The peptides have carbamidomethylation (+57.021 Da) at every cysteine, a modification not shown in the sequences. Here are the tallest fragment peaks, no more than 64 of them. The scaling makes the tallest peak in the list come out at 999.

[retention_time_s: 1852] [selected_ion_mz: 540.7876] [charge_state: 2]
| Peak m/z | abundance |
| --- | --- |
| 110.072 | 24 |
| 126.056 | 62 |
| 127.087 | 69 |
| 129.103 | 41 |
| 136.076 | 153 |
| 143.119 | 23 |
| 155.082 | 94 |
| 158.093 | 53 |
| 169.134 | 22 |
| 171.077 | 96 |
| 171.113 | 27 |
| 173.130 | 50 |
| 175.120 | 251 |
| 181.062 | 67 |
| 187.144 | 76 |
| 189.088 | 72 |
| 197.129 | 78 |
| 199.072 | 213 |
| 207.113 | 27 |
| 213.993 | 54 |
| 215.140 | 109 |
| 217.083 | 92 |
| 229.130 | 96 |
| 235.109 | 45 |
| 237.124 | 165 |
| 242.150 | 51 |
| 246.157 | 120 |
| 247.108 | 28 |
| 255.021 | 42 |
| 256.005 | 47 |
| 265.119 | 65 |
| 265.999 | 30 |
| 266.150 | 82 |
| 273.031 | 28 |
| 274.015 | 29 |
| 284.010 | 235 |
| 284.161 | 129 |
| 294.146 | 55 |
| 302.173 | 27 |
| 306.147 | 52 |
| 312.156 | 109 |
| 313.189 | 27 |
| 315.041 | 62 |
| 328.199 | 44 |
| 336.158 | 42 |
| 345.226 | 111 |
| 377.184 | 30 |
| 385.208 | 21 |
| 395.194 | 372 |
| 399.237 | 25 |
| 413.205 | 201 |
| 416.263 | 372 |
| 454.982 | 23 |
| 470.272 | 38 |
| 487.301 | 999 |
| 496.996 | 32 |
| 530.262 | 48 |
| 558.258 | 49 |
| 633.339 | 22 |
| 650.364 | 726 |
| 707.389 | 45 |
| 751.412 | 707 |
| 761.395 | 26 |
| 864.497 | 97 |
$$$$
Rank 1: ESITYAAVAR, probability 0.99
Modifications: none
Formula: C47H77N13O16
Precursor error: -0.4 ppm
Share of listed intensity explained: 73%
Cleavages seen: 8 of 9
Protein: Leukocyte-associated immunoglobulin-like receptor 1 (LAIR1, Q6GTX8)
Protein's organism: Homo sapiens
Neutral mass: 1079.561 Da
Residues the ladder does not order: E1-S2
Fragment assignments: 136.076 -> Y immonium, 143.119 -> int. AV-28, 158.093 -> y1-17, 171.113 -> int. AV, 175.120 -> y1, 187.144 -> int. IT-28, 189.088 -> a2, 197.129 -> int. IT-18, 199.072 -> b2-18, 207.113 -> int. YA-28, 215.140 -> int. IT, 217.083 -> b2, 229.130 -> y2-17, 235.109 -> int. YA, 237.124 -> int. TY-28, 242.150 -> int. AAV, 246.157 -> y2, 247.108 -> int. TY-18, 265.119 -> int. TY, 302.173 -> a3, 306.147 -> int. YAA, 312.156 -> b3-18, 313.189 -> int. AAVA, 328.199 -> y3-17, 336.158 -> int. TYA, 345.226 -> y3, 399.237 -> y4-17, 413.205 -> b4-18, 416.263 -> y4, 470.272 -> y5-17, 487.301 -> y5, 633.339 -> y6-17, 650.364 -> y6, 751.412 -> y7, 864.497 -> y8

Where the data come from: In terms of species, the sample is from Homo sapiens. These are HCD spectra.